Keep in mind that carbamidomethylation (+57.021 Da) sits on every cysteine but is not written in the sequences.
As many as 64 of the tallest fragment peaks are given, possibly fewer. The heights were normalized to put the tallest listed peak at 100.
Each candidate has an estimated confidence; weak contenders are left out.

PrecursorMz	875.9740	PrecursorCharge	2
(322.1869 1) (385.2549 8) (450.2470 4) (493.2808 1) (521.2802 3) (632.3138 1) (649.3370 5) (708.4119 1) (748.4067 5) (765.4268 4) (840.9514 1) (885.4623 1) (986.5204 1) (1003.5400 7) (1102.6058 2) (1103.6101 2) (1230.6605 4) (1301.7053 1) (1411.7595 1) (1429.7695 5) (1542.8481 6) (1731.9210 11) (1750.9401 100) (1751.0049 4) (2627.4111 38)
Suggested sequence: AHLQAQVHTGSHVPLR
Estimated probability: 0.99
Close rivals: none in contention
Calculated monoisotopic mass: 1749.9387 Da
Matched intensity: 75%
Backbone bonds with an ion: 10 of 15
Taxon: Bos taurus
Fragment ions: 385.2549 y3, 708.4119 y6, 765.4268 y7, 1003.5400 y9, 1102.6058 y10, 1230.6605 y11, 1301.7053 y12, 1429.7695 y13, 1542.8481 y14, 322.1869 b3, 450.2470 b4, 521.2802 b5, 649.3370 b6, 748.4067 b7, 885.4623 b8, 986.5204 b9, 1411.7595 y13-H2O, 632.3138 b6-NH3, 1750.9401 precursor, 1103.6101 y10 M+1

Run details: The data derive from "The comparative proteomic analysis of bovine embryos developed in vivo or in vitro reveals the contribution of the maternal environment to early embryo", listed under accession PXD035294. Species: Bos taurus. Protease: trypsin. MS instrument: timsTOF.